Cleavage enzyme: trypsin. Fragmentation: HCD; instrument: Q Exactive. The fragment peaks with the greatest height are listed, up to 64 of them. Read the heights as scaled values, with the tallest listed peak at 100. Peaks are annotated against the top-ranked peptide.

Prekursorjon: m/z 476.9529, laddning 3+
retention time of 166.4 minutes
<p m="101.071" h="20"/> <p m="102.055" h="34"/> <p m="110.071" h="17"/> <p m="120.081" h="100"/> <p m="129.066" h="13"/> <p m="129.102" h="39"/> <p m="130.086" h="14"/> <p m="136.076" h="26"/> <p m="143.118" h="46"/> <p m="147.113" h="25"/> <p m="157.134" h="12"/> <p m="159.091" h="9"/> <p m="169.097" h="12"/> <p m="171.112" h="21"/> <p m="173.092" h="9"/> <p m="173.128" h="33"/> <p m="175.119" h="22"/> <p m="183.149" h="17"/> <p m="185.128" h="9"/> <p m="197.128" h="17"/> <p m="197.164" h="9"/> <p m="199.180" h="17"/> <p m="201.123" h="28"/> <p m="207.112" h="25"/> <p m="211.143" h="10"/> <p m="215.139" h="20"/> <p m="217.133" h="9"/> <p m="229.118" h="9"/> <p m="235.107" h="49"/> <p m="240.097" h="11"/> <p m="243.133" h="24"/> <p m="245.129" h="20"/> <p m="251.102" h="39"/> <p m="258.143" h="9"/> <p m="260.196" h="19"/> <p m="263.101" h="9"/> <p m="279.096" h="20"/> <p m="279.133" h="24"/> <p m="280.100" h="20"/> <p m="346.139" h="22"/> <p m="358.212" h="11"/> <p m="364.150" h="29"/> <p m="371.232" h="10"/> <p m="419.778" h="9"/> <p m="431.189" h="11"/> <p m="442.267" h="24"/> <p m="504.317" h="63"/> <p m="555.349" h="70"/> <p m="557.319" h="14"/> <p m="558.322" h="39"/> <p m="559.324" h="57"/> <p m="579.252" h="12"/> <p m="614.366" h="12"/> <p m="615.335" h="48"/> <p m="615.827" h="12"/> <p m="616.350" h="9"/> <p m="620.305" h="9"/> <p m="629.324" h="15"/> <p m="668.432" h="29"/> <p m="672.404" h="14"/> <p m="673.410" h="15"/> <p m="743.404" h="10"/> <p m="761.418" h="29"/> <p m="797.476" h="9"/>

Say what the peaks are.
101.071 -> Imm-Q, 102.055 -> Imm-E, 120.081 -> Imm-F, 129.102 -> y1-H2O, 130.086 -> y1-NH3, 147.113 -> y1, 258.143 -> b2, 260.196 -> y2, 358.212 -> PFI internal, 371.232 -> b3, 442.267 -> b4, 504.317 -> y4, 555.349 -> b5, 668.432 -> b6, 743.404 -> y6-H2O, 761.418 -> y6, 797.476 -> b7

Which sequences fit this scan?
#1 KELALLEQPFIK, probability 99%

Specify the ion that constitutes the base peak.
For m/z 120.081, the assignment is Imm-F: the immonium ion of phenylalanine.

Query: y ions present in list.
y1, y2, y4 and y6.